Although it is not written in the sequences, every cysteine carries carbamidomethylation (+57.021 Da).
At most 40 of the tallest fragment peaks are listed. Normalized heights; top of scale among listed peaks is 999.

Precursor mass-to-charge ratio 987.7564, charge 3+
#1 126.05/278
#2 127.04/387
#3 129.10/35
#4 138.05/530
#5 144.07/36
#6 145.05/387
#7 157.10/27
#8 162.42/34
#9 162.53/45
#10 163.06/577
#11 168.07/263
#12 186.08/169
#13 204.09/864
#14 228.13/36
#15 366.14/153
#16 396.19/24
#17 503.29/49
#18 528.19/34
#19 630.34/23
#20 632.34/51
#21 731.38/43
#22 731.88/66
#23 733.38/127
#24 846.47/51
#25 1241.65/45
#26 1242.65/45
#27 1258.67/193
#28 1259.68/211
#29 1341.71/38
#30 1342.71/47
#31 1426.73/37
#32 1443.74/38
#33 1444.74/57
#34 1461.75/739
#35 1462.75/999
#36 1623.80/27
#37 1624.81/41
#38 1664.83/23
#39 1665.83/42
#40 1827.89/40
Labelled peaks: 129.10 is a2; 138.05 is HexNAc fragment; 144.07 is HexNAc fragment; 157.10 is b2; 168.07 is HexNAc-2H2O; 186.08 is HexNAc-H2O; 204.09 is HexNAc; 228.13 is b3; 366.14 is HexHexNAc; 396.19 is b5-NH3; 503.29 is y4; 528.19 is Hex2HexNAc; 632.34 is y5; 731.38 is Y1++; 731.88 is Y1++ 13C; 733.38 is y6; 846.47 is y7; 1258.67 is Y0; 1259.68 is Y0 13C; 1461.75 is Y1; 1462.75 is Y1 13C; 1664.83 is Y2; 1665.83 is Y2 13C
Sequence: GVAAN[+1702.5813]LTETLNR
Chance of being right: 0.90
Alternative assignments: none
Formula: C116H197N19O69
Precursor error: -0.6 ppm
Bond coverage: 6 of 11
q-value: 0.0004
Neutral mass: 2960.247 Da
Order taken from the database: G1-V2, A4-N5, T9-R12

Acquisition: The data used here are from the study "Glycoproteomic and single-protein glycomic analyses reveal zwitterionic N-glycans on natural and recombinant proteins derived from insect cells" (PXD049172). Species in the dataset: Spodoptera frugiperda and Trichoplusia ni. Qualitative glycoproteomic survey of the native N-glycoproteome of insect cell lines used for recombinant protein production, looking for non-human glycan features such as phosphorylcholine and glucuronic acid. Whole-cell tryptic digests were enriched for glycopeptides by ion-pairing HILIC, and individual fractions were analysed by LC-MS/MS. These runs are fractions of a single pooled Sf9 sample. Recorded for this sample: strain: Sf9; material: whole cell lysate; medium: IPL-41 medium without additives; time: 4 days; extract: tryptic glycopeptides, IP-HILIC enriched; fraction: IP-HILIC fraction 37. The protease used was trypsin. Measured on Orbitrap Exploris 480.